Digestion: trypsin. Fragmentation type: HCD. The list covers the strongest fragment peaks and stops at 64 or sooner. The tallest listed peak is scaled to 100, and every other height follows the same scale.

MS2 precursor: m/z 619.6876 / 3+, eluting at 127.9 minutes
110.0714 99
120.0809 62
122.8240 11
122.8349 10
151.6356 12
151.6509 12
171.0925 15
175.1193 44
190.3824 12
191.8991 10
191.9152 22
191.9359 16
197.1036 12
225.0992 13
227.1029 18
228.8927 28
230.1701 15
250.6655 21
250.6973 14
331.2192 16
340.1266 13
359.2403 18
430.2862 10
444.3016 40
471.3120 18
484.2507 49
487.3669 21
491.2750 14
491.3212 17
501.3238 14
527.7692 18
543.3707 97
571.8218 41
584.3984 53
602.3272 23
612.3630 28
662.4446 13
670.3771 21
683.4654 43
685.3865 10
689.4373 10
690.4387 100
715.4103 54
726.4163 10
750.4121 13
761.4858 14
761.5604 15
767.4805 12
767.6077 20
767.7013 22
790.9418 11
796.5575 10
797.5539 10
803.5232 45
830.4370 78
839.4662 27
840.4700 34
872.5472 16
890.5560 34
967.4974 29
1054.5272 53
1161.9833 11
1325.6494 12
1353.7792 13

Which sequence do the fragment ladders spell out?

Precursor neutral mass is 1856.041 Da (m/z 619.6876, charge state 3+).

y series read C-terminus first; origin at water plus a proton (19.018):
y1 175.1193: +156.1015 = R
y3 359.2403: +184.1210 = a gap that fits A + L/I (order open)
y5 602.3272: +243.0869 = a gap that fits D + Q, or E + N, or G + W (order open)
y6 715.4103: +113.0831 = L/I
y7 830.4370: +115.0267 = D
y8 967.4974: +137.0604 = H
y9 1054.5272: +87.0298 = S
Gap between the last y ion and the whole peptide (MH+): 802.52 = a gap, left open

b series, read from the N-terminus, beginning at a proton (1.007):
b1 331.2192: +330.2119 = T with the terminal +229.16
b2 444.3016: +113.0824 = L/I
b3 543.3707: +99.0691 = V
b4 690.4387: +147.0680 = F
b5 803.5232: +113.0845 = L/I
b6 890.5560: +87.0328 = S

These singly charged ions give only part of the sequence: [+229.1629]-TLVFLSHDL[243.0869][184.1210]R. Read L as L or I.

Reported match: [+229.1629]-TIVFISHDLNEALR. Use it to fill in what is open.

The gap of 243.0869 is NE, calculated 243.086.
The gap of 184.1210 is AL, calculated 184.121.
Peptide mass: 1856.036 Da (calculated).

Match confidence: firm
Fragment assignments: 175.1193 (y1) | 359.2403 (y3) | 602.3272 (y5) | 715.4103 (y6) | 830.4370 (y7) | 967.4974 (y8) | 484.2507 (y8++) | 1054.5272 (y9) | 527.7692 (y9++) | 331.2192 (b1) | 444.3016 (b2) | 543.3707 (b3) | 690.4387 (b4) | 803.5232 (b5) | 890.5560 (b6) | 571.8218 (b8++) | 685.3865 (b10++) | 872.5472 (b6-H2O) | 662.4446 (a4) | 197.1036 (SH-CO internal) | 225.0992 (SH internal) | 340.1266 (SHD internal) | 110.0714 (imm H) | 120.0809 (imm F) | 230.1701 (whole tag)